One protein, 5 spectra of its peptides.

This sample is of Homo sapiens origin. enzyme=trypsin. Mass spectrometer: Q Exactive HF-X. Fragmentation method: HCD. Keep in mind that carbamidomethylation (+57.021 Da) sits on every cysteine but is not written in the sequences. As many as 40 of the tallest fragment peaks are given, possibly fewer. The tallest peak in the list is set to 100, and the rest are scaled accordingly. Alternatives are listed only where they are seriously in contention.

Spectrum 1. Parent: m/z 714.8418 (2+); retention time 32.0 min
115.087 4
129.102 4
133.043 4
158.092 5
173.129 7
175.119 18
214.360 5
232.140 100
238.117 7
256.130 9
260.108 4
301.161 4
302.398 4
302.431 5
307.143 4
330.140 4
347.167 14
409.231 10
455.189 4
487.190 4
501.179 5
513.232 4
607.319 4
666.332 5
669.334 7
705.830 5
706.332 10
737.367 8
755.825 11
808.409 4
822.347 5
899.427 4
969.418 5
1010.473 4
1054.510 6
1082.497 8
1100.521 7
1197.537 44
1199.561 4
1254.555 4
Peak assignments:
  133.043 immonium C(cam)
  158.092 y1-NH3
  175.119 y1
  232.140 y2
  260.108 b2
  330.140 y3-NH3
  347.167 y3
  607.319 y5
  705.830 precursor-H2O++
  706.332 precursor-NH3++
  822.347 b6
  899.427 y7
  969.418 b7
  1054.510 a8
  1082.497 b8
  1197.537 b9
  1254.555 b10
Sequence: VCNRYEFLN(deam)GR
Assignment confidence: 99%

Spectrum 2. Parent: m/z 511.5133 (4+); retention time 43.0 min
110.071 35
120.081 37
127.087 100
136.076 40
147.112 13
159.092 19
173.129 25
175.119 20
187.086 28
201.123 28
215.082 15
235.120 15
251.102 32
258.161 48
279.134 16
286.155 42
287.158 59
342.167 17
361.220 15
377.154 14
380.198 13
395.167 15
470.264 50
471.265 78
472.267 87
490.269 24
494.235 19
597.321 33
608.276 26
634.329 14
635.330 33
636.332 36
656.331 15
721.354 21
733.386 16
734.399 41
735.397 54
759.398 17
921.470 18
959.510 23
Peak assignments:
  110.071 immonium H
  175.119 y1
  361.220 y3
  377.154 b3-H2O
  395.167 b3
  470.264 internal-VQEI
  471.265 y8-H2O++
  490.269 y4
  494.235 b4
  597.321 y10++
  608.276 b5
  656.331 b11++
  721.354 b6
  959.510 y8
Sequence: HQEVNLEPHVQEIEVSR
Assignment confidence: 99%

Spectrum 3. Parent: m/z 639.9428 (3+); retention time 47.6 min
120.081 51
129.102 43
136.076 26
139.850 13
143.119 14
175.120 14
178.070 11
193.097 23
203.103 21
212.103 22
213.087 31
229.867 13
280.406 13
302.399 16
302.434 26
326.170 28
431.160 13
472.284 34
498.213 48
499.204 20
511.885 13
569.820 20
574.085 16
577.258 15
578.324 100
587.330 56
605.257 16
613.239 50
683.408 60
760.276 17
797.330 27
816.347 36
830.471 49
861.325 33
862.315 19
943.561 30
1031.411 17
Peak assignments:
  136.076 immonium Y
  175.120 y1
  431.160 y6++
  498.213 y3
  577.258 a5
  605.257 b5
  613.239 y4
  760.276 y5
  797.330 y6-CH4SO
  816.347 b7
  861.325 y6
Sequence: TPENYPNAGLTM(ox)N(deam)YCR
Assignment confidence: 99%

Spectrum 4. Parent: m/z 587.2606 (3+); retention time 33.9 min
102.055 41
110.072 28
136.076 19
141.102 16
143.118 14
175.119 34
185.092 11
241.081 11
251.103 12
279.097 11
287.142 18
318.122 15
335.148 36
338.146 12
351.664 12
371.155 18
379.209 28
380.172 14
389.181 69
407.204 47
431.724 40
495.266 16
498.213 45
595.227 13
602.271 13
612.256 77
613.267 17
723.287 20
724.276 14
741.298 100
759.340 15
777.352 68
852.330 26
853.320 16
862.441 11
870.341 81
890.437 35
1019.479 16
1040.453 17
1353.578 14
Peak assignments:
  102.055 immonium E
  110.072 immonium H
  136.076 immonium Y
  141.102 a2
  175.119 y1
  185.092 internal-PS
  287.142 b6-H2O++
  318.122 y2-NH3
  335.148 y2
  351.664 b7-H2O++
  371.155 y5++
  379.209 a4
  380.172 b8-H2O++
  389.181 b8++
  407.204 b4
  498.213 y3
  595.227 y4-NH3
  612.256 y4
  723.287 y5-H2O
  724.276 y5-NH3
  741.298 y5
  759.340 b8-H2O
  777.352 b8
  852.330 y6-H2O
  853.320 y6-NH3
  862.441 a9
  870.341 y6
  890.437 b9
  1019.479 b10
  1040.453 y8
  1353.578 y11
Sequence: PATHPSEGLEENYCR
Assignment confidence: 99%

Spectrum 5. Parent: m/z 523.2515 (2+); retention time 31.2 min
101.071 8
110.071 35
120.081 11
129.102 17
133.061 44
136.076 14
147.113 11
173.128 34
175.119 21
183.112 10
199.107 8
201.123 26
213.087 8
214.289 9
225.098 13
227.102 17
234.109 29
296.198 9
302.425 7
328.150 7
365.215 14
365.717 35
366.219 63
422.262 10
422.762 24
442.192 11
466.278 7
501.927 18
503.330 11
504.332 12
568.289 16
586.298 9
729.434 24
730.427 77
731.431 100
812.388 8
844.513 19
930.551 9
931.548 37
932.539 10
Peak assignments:
  110.071 immonium H
  120.081 immonium F
  133.061 y1
  225.098 b2
  234.109 y2
  328.150 internal-TPE
  442.192 y4-H2O
  568.289 b5-H2O
  586.298 b5
  812.388 b7
Sequence: HSIFTPETN
Assignment confidence: 98%

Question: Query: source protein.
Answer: Plasminogen (PLG, P00747).

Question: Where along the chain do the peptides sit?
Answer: PATHPSEGLEENYCR (139-153), TPENYPNAGLTMNYCR (412-427), HSIFTPETN (513-521), HQEVNLEPHVQEIEVSR (640-656), VCNRYEFLNGR (728-738).

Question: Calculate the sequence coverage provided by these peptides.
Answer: The coverage comes to 68 of 810 residues, or 8%.